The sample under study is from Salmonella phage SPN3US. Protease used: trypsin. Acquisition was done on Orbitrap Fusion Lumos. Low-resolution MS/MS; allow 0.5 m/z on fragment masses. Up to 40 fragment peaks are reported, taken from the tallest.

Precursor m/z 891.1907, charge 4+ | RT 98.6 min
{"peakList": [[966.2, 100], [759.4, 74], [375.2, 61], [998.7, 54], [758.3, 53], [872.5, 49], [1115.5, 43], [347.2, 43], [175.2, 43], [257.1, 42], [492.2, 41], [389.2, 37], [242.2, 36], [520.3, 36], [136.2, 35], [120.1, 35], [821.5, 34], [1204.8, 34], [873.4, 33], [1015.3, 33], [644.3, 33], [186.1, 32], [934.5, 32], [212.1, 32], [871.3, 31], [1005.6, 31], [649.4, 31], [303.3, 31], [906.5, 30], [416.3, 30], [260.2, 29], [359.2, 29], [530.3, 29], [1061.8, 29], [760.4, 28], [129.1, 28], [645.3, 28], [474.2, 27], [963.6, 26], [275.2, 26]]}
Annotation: y(2) +IK at 260.2, y(5) +EFL at 649.4, y(18)++ at 1061.8, y(21)++ +TNA at 1204.8, b(8) at 821.5, y(1)-H2O at 129.1, b(4)-H2O at 389.2, y(2)-H2O or b(3)-H2O at 242.2, y(4) or b(5) at 520.3, imm. F at 120.1, imm. Y at 136.2
Rank 1: N(deam)GSFLFPGGYITNADLSTYRPITSHSDEFLIK
Confidence: 0.70
Precursor neutral mass: 3560.734 Da